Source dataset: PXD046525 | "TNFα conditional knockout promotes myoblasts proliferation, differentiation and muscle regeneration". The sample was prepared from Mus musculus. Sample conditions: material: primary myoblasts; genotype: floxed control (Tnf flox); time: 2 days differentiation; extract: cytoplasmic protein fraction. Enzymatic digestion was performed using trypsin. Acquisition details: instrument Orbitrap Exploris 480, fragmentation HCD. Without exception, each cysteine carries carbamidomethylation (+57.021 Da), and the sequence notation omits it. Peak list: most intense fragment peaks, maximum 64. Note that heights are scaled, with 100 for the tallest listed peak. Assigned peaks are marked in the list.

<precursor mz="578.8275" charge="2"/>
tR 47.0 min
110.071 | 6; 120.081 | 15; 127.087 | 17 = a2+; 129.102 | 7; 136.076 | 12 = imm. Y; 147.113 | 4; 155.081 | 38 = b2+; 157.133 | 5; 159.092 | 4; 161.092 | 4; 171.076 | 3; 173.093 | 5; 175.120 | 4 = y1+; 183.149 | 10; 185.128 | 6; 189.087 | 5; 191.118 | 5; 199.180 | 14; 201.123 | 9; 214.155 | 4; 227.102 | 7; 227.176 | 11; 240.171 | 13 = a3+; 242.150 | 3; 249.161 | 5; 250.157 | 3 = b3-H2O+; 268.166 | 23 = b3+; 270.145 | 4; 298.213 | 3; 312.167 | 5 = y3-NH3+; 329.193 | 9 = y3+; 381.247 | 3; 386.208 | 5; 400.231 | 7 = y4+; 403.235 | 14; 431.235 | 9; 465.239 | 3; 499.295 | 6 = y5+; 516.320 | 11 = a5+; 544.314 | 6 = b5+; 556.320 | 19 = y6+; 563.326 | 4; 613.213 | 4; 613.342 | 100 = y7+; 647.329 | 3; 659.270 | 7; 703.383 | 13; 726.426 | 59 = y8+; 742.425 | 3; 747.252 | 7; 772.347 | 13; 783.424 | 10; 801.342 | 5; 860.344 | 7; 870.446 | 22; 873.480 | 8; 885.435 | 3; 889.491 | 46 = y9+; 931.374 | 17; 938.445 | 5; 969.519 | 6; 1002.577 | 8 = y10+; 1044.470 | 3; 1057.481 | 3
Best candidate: GPIYLGGVAPGR
ID confidence: 99%
Modifications: none | Molecular formula: C53H85N15O14 | Calculated monoisotopic mass: 1155.6400 Da | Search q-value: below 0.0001 | Protein match: Laminin subunit alpha-4 (Lama4, P97927) | Observed mass: 1155.640 Da | Residues the ladder does not order: G1-P2, P10-G11